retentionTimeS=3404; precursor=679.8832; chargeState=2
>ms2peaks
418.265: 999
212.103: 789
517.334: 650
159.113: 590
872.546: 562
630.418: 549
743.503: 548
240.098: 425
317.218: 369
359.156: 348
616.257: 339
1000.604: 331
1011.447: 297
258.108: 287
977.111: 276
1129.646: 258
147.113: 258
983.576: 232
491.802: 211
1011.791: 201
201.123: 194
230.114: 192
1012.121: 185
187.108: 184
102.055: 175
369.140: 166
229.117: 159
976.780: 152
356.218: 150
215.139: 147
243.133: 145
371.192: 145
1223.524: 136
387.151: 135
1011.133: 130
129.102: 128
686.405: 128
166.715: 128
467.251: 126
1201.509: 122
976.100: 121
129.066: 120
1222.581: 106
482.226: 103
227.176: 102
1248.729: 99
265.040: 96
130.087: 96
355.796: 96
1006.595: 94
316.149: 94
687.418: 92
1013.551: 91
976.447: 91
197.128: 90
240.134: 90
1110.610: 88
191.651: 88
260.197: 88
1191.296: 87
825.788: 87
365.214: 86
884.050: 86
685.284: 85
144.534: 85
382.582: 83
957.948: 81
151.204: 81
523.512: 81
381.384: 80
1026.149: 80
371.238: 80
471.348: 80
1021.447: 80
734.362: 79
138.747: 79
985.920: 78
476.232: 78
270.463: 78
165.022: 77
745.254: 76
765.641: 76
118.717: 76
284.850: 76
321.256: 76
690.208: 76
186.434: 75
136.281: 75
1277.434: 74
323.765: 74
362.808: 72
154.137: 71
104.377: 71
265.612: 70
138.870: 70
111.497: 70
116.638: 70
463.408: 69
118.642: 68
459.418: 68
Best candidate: (+43.01)-SVEQEILVTGIK
Reliability: high, 99%
Mods: carbamylation on the N-terminus | Elemental formula: C59H103N15O21 | Precursor error: +4.8 ppm | Intensity explained: 55% | Backbone bonds with an ion: 10 of 11
Fragment ions: 418.27 = y(4)+ | 212.10 = b(2)-H2O+ | 517.33 = y(5)+ | 872.55 = y(8)+ | 630.42 = y(6)+ | 743.50 = y(7)+ | 240.10 = int EQ-H2O | 317.22 = y(3)+ | 359.16 = b(3)+ | 616.26 = b(5)+ | 1000.60 = y(9)+ | 258.11 = int EQ | 1129.65 = y(10)+ | 147.11 = y(1)+ | 983.58 = y(9)-NH3+ | 491.80 = y(9)-H2O++ | 201.12 = int VT | 230.11 = b(2)+ | 102.06 = E immonium | 369.14 = int EQE-H2O | 229.12 = int VE | 356.22 = int EIL | 215.14 = int EI-CO | 243.13 = int EI | 371.19 = int QEI | 387.15 = int EQE | 129.10 = y(1)-H2O+ | 227.18 = int IL | 130.09 = y(1)-NH3+ | 260.20 = y(2)+

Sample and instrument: Origin (species): Homo sapiens. Fragmentation was carried out by HCD.